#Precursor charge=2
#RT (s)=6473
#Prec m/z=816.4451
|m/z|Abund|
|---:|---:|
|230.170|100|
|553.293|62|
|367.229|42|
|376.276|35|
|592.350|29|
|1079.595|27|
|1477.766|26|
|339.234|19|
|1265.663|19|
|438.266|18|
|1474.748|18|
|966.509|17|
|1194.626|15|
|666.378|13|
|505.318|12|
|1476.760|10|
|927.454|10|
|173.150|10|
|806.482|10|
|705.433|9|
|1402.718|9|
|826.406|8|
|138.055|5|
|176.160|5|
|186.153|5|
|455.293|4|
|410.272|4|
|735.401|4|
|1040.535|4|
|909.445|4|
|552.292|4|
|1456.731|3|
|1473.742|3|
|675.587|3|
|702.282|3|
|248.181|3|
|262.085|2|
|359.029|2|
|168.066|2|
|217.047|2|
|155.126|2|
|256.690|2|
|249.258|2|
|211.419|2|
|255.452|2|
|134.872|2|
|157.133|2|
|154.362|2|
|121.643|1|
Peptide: [+229.1629]-HADIC[+57.0215]TLSEK[+229.1629], 99%
Error: +0.1 ppm
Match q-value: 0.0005
Protein's organism: Homo sapiens
Termini: one end was not made by the enzyme
Peak identities:
230.170: tag ion
262.085: int C[+57.0215]T
339.234: a1
367.229: b1
376.276: y1
410.272: a2
438.266: b2
505.318: y2
553.293: b3
592.350: y3
666.378: b4
705.433: y4
806.482: y5
826.406: b5
909.445: b6-H2O
927.454: b6
966.509: y6
1040.535: b7
1079.595: y7
1194.626: y8
1265.663: y9

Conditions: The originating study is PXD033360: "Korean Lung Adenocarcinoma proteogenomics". In terms of species, the sample is from Homo sapiens. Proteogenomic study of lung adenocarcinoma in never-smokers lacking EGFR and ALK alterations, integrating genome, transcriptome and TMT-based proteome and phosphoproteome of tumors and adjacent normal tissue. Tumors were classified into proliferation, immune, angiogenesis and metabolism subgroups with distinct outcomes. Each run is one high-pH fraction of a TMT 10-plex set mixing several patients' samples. Conditions of this sample: material: lung tissue; clinical group: never-smoker lung adenocarcinoma without EGFR or ALK alteration; extract: tryptic peptides, high-pH reversed-phase fraction, global proteome; fraction: 10. Enzyme: trypsin. The fragmentation method was HCD, and the measurements were made on Q Exactive.